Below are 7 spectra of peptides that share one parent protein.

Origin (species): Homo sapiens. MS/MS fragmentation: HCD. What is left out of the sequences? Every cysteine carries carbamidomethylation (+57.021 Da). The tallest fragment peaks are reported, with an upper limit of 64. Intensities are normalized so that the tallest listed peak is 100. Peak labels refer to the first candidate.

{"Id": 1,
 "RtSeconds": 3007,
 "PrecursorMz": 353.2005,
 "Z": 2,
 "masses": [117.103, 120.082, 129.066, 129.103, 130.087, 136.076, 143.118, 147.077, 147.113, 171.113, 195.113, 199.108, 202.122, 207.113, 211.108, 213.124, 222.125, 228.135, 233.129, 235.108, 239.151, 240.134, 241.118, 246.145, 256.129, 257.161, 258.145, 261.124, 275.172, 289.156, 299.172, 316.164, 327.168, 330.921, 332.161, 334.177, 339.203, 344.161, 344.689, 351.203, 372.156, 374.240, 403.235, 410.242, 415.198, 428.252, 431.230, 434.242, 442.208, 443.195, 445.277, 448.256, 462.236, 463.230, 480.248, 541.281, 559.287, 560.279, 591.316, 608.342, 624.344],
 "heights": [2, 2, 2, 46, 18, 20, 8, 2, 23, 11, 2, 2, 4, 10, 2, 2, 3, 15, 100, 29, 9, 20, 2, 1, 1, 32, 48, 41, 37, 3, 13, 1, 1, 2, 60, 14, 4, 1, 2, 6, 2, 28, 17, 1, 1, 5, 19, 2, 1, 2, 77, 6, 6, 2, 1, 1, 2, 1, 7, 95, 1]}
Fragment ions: [(129.103, "y1-H2O"), (130.087, "y1-NH3"), (136.076, "imm(Y)"), (143.118, "int(AV-CO)"), (147.113, "y1"), (171.113, "int(AV)"), (207.113, "int(YA-CO)"), (228.135, "int(VQ)"), (233.129, "a2"), (235.108, "int(YA)"), (257.161, "y2-H2O"), (258.145, "y2-NH3"), (261.124, "b2"), (275.172, "y2"), (299.172, "int(AVQ)"), (332.161, "b3"), (334.177, "int(YAV)"), (344.689, "parent-NH3++"), (374.240, "y3"), (403.235, "a4"), (428.252, "y4-NH3"), (431.230, "b4"), (445.277, "y4"), (462.236, "int(YAVQ)"), (541.281, "b5-H2O"), (559.287, "b5"), (591.316, "y5-NH3"), (608.342, "y5")]
Putative peptide: PYAVQK
Chance of being right: 0.99

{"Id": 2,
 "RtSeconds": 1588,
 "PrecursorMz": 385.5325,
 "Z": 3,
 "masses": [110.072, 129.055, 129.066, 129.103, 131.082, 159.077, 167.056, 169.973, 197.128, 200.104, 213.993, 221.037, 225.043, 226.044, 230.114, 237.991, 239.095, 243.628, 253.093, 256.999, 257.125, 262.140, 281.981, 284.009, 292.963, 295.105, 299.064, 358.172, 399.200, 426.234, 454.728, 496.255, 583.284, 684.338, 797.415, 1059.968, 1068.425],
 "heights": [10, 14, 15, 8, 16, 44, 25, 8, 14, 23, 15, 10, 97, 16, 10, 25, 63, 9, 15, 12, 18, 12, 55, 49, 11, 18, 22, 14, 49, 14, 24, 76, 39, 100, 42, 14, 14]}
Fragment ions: [(110.072, "imm(H)"), (129.066, "int(GA)"), (129.103, "y1-H2O"), (131.082, "a2"), (159.077, "b2"), (200.104, "y3++"), (230.114, "b3"), (253.093, "int(HD)"), (257.125, "int(GAQ)"), (262.140, "y2"), (358.172, "b4"), (399.200, "y3"), (454.728, "y8-NH3++"), (496.255, "y4"), (583.284, "y5"), (684.338, "y6"), (797.415, "y7")]
Putative peptide: TGAQITSPHDK
Chance of being right: 0.99

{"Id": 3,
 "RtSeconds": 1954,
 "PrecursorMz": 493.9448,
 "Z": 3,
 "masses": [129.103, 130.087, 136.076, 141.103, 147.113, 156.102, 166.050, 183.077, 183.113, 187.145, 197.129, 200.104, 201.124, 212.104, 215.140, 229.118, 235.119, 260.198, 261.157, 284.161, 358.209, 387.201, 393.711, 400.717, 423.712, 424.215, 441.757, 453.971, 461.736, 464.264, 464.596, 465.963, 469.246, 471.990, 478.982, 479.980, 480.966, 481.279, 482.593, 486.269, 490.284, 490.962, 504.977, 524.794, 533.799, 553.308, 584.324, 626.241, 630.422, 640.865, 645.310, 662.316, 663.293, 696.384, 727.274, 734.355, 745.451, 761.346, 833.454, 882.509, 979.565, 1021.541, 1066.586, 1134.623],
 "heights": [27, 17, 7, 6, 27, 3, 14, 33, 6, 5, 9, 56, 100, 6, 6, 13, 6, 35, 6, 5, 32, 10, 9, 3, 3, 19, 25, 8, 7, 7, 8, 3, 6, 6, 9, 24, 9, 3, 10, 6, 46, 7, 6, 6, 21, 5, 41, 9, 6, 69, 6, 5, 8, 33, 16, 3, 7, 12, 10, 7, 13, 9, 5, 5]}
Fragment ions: [(129.103, "y1-H2O"), (130.087, "y1-NH3"), (147.113, "y1"), (183.077, "b2-NH3"), (187.145, "y3++"), (197.129, "int(IT-H2O)"), (200.104, "b2"), (215.140, "int(IT)"), (235.119, "int(PH)"), (260.198, "y2"), (441.757, "y7++"), (481.279, "y8-H2O++"), (490.284, "y8++"), (524.794, "y9-H2O++"), (533.799, "y9++"), (584.324, "y10++"), (630.422, "y5"), (640.865, "y11++"), (696.384, "y12-NH3++"), (745.451, "y6"), (882.509, "y7"), (979.565, "y8"), (1066.586, "y9")]
Putative peptide: AQITSPHDKEILK
Chance of being right: 0.99

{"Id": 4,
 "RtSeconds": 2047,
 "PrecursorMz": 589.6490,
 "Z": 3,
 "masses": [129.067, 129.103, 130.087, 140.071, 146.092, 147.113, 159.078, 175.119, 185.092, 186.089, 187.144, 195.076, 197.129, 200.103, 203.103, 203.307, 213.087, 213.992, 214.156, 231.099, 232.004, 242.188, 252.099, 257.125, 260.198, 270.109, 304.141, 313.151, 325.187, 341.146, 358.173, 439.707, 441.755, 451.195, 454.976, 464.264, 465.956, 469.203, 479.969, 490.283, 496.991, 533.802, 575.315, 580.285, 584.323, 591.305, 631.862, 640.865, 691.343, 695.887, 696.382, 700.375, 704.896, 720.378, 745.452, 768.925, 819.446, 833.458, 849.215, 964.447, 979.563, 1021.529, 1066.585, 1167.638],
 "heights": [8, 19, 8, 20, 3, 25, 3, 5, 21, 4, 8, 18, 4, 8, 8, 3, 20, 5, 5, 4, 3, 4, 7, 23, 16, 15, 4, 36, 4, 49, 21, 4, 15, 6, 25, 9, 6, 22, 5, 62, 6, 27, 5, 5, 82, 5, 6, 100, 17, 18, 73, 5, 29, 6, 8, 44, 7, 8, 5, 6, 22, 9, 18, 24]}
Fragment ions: [(129.067, "int(GA)"), (129.103, "y1-H2O"), (130.087, "y1-NH3"), (147.113, "y1"), (159.078, "int(TG)"), (185.092, "int(SP)"), (187.144, "y3++"), (200.103, "int(AQ)"), (203.103, "a2"), (213.087, "b2-H2O"), (231.099, "b2"), (242.188, "y2-H2O"), (257.125, "int(GAQ)"), (260.198, "y2"), (270.109, "b3-H2O"), (341.146, "b4-H2O"), (358.173, "int(TGAQ)"), (441.755, "y7++"), (469.203, "b5-H2O"), (490.283, "y8++"), (533.802, "y9++"), (575.315, "y10-H2O++"), (584.323, "y10++"), (631.862, "y11-H2O++"), (640.865, "y11++"), (695.887, "y12-H2O++"), (696.382, "y12-NH3++"), (704.896, "y12++"), (745.452, "y6"), (768.925, "y14++"), (819.446, "y15++"), (979.563, "y8"), (1066.585, "y9"), (1167.638, "y10")]
Putative peptide: ETGAQITSPHDKEILK
Chance of being right: 0.99

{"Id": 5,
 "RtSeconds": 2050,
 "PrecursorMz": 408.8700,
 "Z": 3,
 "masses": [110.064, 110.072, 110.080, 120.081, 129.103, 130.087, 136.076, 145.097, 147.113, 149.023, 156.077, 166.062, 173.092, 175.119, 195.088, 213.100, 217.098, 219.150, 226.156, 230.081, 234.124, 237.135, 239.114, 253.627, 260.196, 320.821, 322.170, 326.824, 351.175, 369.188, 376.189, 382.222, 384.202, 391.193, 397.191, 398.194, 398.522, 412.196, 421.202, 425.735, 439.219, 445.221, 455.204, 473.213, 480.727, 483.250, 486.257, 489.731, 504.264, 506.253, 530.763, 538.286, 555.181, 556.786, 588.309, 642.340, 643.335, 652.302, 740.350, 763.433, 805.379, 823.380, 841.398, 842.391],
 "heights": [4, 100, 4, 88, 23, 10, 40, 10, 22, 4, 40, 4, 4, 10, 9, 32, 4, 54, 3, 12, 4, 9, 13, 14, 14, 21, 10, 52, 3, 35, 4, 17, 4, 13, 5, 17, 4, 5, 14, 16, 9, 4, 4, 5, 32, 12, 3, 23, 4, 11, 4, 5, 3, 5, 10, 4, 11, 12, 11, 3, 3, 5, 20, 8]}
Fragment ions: [(110.072, "imm(H)"), (120.081, "imm(F)"), (156.077, "y1"), (195.088, "y2-H2O"), (213.100, "y2"), (219.150, "a2"), (234.124, "b4-H2O++"), (237.135, "int(VH)"), (239.114, "int(HT)"), (253.627, "y5++"), (326.824, "y9+++"), (351.175, "b6-H2O++"), (369.188, "y4"), (384.202, "b3"), (412.196, "y8-H2O++"), (421.202, "y8++"), (473.213, "int(HTSF)"), (480.727, "y9-H2O++"), (489.731, "y9++"), (506.253, "y5"), (740.350, "y7"), (823.380, "y8-H2O"), (841.398, "y8")]
Putative peptide: FVHTSFHGVGH
Chance of being right: 0.99

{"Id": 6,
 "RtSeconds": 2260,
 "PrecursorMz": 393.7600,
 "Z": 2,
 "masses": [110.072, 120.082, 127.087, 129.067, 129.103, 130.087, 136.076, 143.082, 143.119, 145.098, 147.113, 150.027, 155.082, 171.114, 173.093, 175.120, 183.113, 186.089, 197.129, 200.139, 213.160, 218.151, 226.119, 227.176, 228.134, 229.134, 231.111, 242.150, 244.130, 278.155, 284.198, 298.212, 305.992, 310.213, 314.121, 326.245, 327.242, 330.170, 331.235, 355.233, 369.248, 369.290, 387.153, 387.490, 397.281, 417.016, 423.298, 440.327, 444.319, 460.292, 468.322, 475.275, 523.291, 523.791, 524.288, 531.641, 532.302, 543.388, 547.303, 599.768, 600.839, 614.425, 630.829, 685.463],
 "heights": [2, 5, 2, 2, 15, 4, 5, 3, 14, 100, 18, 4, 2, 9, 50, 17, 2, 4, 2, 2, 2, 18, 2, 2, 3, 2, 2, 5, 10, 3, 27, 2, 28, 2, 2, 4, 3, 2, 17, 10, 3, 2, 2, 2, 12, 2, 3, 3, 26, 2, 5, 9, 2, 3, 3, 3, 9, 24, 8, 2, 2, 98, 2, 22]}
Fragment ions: [(129.103, "y1-H2O"), (130.087, "y1-NH3"), (143.082, "int(AA)"), (143.119, "int(AV-CO)"), (145.098, "a2"), (147.113, "y1"), (155.082, "b2-H2O"), (171.114, "int(AV)"), (173.093, "b2"), (200.139, "y2-H2O"), (213.160, "int(VL)"), (218.151, "y2"), (226.119, "b3-H2O"), (227.176, "int(LL)"), (242.150, "int(AAV)"), (244.130, "b3"), (284.198, "int(AVL)"), (298.212, "int(LLA)"), (326.245, "int(VLL)"), (331.235, "y3"), (355.233, "int(AAVL)"), (397.281, "int(AVLL)"), (444.319, "y4"), (543.388, "y5"), (614.425, "y6"), (685.463, "y7")]
Putative peptide: TAAVLLAK
Chance of being right: 0.99

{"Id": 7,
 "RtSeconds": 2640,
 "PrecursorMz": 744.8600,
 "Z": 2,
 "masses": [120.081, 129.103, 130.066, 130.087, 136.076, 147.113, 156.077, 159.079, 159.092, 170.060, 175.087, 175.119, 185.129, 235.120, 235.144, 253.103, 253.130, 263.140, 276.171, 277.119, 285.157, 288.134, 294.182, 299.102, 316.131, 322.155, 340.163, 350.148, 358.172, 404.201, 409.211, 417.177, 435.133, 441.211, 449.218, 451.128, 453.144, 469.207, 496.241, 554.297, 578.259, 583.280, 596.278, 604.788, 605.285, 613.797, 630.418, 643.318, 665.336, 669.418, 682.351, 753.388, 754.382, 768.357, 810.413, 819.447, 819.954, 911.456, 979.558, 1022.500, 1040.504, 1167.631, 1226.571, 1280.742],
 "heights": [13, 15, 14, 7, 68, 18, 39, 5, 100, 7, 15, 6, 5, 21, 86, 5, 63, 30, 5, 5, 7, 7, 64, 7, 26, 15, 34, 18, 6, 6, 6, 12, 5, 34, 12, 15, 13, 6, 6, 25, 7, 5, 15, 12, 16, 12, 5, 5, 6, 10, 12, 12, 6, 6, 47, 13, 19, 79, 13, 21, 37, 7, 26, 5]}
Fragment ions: [(136.076, "imm(Y)"), (156.077, "y1"), (159.079, "int(TG)"), (159.092, "imm(W)"), (235.120, "y2-H2O"), (235.144, "a2"), (253.130, "y2"), (263.140, "b2"), (288.134, "int(WE-CO)"), (316.131, "int(WE)"), (322.155, "y3-H2O"), (340.163, "y3"), (350.148, "int(YW)"), (358.172, "int(TGAQ)"), (417.177, "int(WET)"), (441.211, "y4"), (449.218, "b3"), (554.297, "y5"), (578.259, "b4"), (604.788, "y11-H2O++"), (605.285, "y11-NH3++"), (613.797, "y11++"), (665.336, "y6-NH3"), (682.351, "y6"), (753.388, "y7"), (810.413, "y8"), (911.456, "y9"), (1022.500, "y10-H2O"), (1040.504, "y10"), (1226.571, "y11")]
Putative peptide: VYWETGAQITSPH
Chance of being right: 0.99

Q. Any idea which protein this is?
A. Glucose 1,6-bisphosphate synthase (PGM2L1, Q6PCE3).

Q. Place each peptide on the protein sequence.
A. TAAVLLAK (134-141), PYAVQK (158-163), VYWETGAQITSPH (186-198), ETGAQITSPHDKEILK (189-204), TGAQITSPHDK (190-200), AQITSPHDKEILK (192-204), FVHTSFHGVGH (260-270).

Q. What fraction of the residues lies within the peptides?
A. Together they cover 44 out of 622 residues (7%).